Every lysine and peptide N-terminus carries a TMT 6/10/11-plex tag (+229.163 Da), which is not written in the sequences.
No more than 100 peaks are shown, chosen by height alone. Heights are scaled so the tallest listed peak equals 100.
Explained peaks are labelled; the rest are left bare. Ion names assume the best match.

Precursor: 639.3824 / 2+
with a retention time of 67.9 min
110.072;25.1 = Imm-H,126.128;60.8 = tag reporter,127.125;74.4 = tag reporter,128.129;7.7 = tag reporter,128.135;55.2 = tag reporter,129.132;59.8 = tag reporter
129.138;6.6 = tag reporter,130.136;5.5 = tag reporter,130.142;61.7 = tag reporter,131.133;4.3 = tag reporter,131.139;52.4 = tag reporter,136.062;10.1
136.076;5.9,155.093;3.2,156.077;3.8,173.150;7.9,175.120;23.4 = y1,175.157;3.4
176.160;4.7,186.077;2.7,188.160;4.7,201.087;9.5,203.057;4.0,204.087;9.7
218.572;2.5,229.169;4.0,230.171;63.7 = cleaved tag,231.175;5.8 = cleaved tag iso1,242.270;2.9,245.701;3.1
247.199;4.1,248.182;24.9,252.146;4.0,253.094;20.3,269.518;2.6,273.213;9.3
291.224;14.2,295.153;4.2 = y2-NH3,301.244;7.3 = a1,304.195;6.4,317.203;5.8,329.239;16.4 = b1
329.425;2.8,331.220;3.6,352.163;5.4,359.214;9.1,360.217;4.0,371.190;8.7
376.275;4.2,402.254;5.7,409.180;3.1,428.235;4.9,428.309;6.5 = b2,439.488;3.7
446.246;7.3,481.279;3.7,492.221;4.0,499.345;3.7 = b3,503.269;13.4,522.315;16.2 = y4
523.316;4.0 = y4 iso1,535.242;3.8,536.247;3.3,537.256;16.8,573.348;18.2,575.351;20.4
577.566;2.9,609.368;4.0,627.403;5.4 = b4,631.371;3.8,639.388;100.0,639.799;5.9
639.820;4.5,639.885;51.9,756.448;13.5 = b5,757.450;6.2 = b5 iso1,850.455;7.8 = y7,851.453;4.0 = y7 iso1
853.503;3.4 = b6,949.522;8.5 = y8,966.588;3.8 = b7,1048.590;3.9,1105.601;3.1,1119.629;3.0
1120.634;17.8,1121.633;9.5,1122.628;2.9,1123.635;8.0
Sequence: VVAQEPLHR (prob. 99%)
Chemical formula: C54[13C]4H97N16[15N]O15
Calculated mass: 1276.7455 Da
Observed mass: 1276.750 Da
Peptide ends: one end was not made by the enzyme
Residues whose order the peaks leave open: none

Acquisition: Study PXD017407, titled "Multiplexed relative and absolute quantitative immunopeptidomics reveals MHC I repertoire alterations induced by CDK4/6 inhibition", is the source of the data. The biological material was derived from Homo sapiens. MHC class I peptides immunoprecipitated with heavy-labelled hipMHC standards added, size-exclusion filtered, TMT 6-plex labelled, SP3 cleanup; C18 trap and analytical capillary column, Q Exactive HF-X. Recorded for this sample: strain: SK-MEL-28; material: cultured cells; extract: MHC class I immunoprecipitated peptides. Digested with trypsin. Fragmentation type: HCD.